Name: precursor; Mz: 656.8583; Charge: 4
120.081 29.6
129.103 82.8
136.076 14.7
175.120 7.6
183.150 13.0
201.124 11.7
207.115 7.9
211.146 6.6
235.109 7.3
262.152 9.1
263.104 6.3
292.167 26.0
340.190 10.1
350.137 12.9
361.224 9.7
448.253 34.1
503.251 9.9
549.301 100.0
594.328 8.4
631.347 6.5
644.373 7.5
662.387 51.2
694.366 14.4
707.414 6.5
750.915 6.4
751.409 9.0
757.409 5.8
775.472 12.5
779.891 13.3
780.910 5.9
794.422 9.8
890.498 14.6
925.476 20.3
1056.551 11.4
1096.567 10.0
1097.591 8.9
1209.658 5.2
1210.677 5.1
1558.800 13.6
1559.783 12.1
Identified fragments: y1 = 175.120; y2 = 262.152; y3 = 361.224; y4 = 448.253; y5 = 549.301; y6 = 662.387; y7 = 775.472; y8 = 890.498; b2 = 292.167; b5 = 631.347; b12²⁺ = 694.366; b13²⁺ = 750.915; b16²⁺ = 925.476; y6-H2O = 644.373; PI-CO internal = 183.150; IS internal = 201.124; SF-CO internal = 207.115; PI internal = 211.146; SF internal = 235.109; FD internal = 263.104; PIE internal = 340.190; SFD internal = 350.137; PIEY internal = 503.251; PKPDGV internal = 594.328; F immonium = 120.081; Y immonium = 136.076
Top candidate: YKPIEYPKPDGVISFDILTSVSR
Estimated confidence: 0.98
Calculated monoisotopic mass: 2623.3898 Da | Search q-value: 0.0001 | Source protein: Probable electron transfer flavoprotein-ubiquinone oxidoreductase, mitochondrial (CIR2, Q08822) | Species: Saccharomyces cerevisiae

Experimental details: In terms of species, the sample is from Saccharomyces cerevisiae. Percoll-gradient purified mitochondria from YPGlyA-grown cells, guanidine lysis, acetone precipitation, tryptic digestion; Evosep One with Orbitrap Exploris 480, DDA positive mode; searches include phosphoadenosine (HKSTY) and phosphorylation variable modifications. Recorded for this sample: material: mitochondria; genotype: wild type; method: Orbitrap Exploris 480, DDA positive mode. Digest: trypsin. Fragmentation technique: HCD.